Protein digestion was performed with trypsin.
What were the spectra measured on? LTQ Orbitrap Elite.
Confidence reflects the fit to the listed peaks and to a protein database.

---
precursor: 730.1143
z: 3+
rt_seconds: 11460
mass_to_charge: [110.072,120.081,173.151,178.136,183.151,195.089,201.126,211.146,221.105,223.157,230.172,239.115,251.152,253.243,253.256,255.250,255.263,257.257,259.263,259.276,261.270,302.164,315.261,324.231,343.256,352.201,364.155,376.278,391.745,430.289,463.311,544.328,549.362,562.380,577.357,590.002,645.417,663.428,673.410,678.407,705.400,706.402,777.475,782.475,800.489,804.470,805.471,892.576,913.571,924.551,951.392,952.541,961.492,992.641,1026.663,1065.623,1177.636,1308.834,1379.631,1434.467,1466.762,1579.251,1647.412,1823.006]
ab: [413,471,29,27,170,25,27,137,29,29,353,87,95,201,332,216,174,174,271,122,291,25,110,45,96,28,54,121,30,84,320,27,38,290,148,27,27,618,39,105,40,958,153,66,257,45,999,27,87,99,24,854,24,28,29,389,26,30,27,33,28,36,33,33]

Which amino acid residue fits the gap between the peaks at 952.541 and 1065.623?
The gap equals 113.082 and corresponds to leucine or isoleucine (L/I), which has a residue mass of 113.084.

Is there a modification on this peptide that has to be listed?
Yes, the peptide bears a TMT 6/10/11-plex tag on the N-terminus and a TMT 6/10/11-plex tag on K15.

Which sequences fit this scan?
1. (+229.16)-ISFEVFLPILHTVSK(+229.16)	high, 99%

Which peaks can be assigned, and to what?
110.07	imm(H)
120.08	imm(F)
183.15	internal LP-CO
201.13	internal TV
211.15	internal LP
221.11	internal HT-H2O
223.16	internal LH-CO
230.17	cleaved tag
239.12	internal HT
251.15	internal LH
315.26	a1+
324.23	internal LPI
343.26	b1+
352.20	internal LHT
364.16	internal SFE
376.28	y1+
391.75	y5-H2O++
430.29	b2+
463.31	y2+
549.36	a3+
562.38	y3+
577.36	b3+
645.42	y4-H2O+
663.43	y4+
678.41	a4+
706.40	b4+
777.48	a5+
782.48	y5-H2O+
800.49	y5+
805.47	b5+
913.57	y6+
924.55	a6+
952.54	b6+
1026.66	y7+
1065.62	b7+

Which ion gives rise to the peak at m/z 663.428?
Assignment for m/z 663.428: y4+, i.e. the last 4 residues (TVSK), charge 1+.

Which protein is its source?
Sulfhydryl light chain (MGAL_10B060016, A0A8B6FY03), residues 62 to 76.

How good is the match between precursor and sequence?
m/z calculated: 730.1097. Resulting error: +6.3 ppm.

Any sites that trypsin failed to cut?
No, none.